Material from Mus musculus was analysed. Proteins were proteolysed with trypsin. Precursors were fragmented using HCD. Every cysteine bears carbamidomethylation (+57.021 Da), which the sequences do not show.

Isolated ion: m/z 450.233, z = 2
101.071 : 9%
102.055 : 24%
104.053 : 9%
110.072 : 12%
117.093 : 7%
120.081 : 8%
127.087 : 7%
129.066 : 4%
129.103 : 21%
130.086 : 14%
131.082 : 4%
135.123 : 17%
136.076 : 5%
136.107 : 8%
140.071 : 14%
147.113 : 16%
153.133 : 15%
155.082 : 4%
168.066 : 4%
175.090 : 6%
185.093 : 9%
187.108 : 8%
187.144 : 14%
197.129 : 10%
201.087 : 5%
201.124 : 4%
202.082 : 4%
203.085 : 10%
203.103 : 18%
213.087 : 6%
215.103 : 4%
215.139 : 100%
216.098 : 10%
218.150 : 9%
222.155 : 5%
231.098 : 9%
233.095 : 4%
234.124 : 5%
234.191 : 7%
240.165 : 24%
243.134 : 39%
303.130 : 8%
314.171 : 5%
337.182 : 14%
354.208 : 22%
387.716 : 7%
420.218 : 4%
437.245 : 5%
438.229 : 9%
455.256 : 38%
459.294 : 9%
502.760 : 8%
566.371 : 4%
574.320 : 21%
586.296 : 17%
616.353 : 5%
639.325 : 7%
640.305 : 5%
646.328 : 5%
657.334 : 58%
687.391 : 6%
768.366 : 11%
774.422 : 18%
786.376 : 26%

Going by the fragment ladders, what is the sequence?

Precursor: m/z 450.233; charge: 2+; neutral mass: 898.451 Da.

y series read C-terminus first; origin at water plus a proton (19.018):
y1 153.133: +134.115 = K(+6.02)
y2 240.165: +87.032 = S
y3 354.208: +114.043 = N
y4 455.256: +101.048 = T
y5 586.296: +131.040 = M
y6 657.334: +71.038 = A
y7 786.376: +129.042 = E
Delta (MH+ - last y): 113.08 = L/I

b ions read from the N-terminal end; the starting point is a proton (1.007):
b2 243.134: +242.127 = tentatively E + L/I, or K + N, order unknown
b3 314.171: +71.037 = A

Match: LEAMTNSK[Label:13C(6)], calculated mass 898.453 Da. Caveat: nothing in these steps tells L from I.

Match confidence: confident
Peak labels:
102.055	E immonium
104.053	M immonium
135.123	y(1)-H2O
136.107	y(1)-NH3
153.133	y(1)
175.090	internal AM-CO
201.087	internal EA
202.082	internal NS
203.085	internal AM
215.139	a(2)
216.098	internal TN
222.155	y(2)-H2O
233.095	internal MT
240.165	y(2)
243.134	b(2)
303.130	internal TNS
314.171	b(3)
337.182	y(3)-NH3
354.208	y(3)
437.245	y(4)-H2O
438.229	y(4)-NH3
455.256	y(4)
586.296	y(5)
639.325	y(6)-H2O
640.305	y(6)-NH3
657.334	y(6)
768.366	y(7)-H2O
786.376	y(7)